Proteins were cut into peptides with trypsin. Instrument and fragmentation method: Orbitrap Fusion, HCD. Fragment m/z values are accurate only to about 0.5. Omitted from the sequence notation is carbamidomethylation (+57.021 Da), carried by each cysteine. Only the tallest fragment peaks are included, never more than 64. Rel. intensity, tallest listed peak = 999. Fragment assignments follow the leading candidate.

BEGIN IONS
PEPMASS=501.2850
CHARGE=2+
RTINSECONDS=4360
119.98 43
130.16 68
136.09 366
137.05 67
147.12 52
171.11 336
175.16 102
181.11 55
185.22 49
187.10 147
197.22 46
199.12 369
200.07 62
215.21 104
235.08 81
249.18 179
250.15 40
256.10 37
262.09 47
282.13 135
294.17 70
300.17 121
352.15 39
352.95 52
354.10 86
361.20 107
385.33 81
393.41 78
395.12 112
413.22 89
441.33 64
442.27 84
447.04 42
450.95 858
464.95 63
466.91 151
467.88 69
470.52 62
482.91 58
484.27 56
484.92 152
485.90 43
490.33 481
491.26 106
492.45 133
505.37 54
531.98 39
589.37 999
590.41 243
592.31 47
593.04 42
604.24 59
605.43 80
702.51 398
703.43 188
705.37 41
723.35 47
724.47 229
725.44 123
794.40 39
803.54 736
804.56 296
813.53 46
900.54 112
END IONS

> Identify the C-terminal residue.
R (arginine).

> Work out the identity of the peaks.
175.16: y1 +R | 361.20: y3 +EG | 589.37: y5 +EV | 702.51: y6 +L | 803.54: y7 +T | 199.12: b2 +VV | 300.17: b3 +T | 413.22: b4 +L | 215.21: y2-NH3 | 442.27: y4-H2O | 181.11: b2-H2O | 282.13: b3-H2O | 171.11: a2 | 385.33: a4 | 492.45: parent-H2O²⁺ | 590.41: y5 M+1 | 703.43: y6 M+1 | 804.56: y7 M+1

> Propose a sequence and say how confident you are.
  VVTLEVEGR [very likely]

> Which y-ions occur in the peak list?
y1, y3, y5, y6 and y7.